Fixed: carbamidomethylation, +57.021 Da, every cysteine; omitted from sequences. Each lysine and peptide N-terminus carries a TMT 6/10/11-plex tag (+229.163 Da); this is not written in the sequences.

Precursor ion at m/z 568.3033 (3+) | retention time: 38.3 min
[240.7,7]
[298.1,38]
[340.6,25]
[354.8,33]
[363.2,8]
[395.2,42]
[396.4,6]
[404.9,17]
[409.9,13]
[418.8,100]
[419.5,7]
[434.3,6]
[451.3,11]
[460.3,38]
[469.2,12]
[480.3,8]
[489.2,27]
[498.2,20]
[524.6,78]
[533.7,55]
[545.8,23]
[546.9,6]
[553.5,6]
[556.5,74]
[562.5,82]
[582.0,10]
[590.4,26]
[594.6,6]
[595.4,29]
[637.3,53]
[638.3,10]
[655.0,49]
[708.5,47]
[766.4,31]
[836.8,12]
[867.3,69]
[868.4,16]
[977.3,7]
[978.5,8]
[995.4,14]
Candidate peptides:
1) IHDLQTELEGYR (0.99)
PTMs: only the fixed ones; Elemental formula: C72[13C]4H120N19[15N]O24; Calculated mass: 1701.8889 Da; Mass error: -0.5 ppm; Matched intensity: 82%; Cleavages seen: 8 of 11; From protein: CDK5 regulatory subunit-associated protein 2 (Cdk5rap2, Q8K389); Organism: Mus musculus; Precursor neutral mass: 1701.888 Da
Assignments:
b5++: 418.8
precursor-H2O+++: 562.5
y4+: 524.6
y7+: 867.3
b7++: 533.7
y5+: 637.3
b9++: 655.0
b4+: 708.5
y3+: 395.2
b3++: 298.1
b6-H2O++: 460.3
b4++: 354.8
y6+: 766.4
b3+: 595.4
y8-H2O++: 489.2
b8++: 590.4
y9-H2O++: 545.8
y8++: 498.2
y7+ iso1: 868.4
y8+: 995.4
b6++: 469.2
y5+ iso1: 638.3
b2+: 480.3
y8-NH3+: 978.5
b2++: 240.7
y3+ iso1: 396.4
y7++: 434.3

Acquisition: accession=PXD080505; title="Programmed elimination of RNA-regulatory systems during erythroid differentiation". The study covers Homo sapiens and Mus musculus. Recorded for this sample: material: sorted blood reticulocytes; method: TMT multiplexed, SPS-MS3 with FAIMS; fraction: BPRP fraction 01. Digestion protease: trypsin. Fragmentation | CID. Fragment m/z values are accurate only to about 0.5.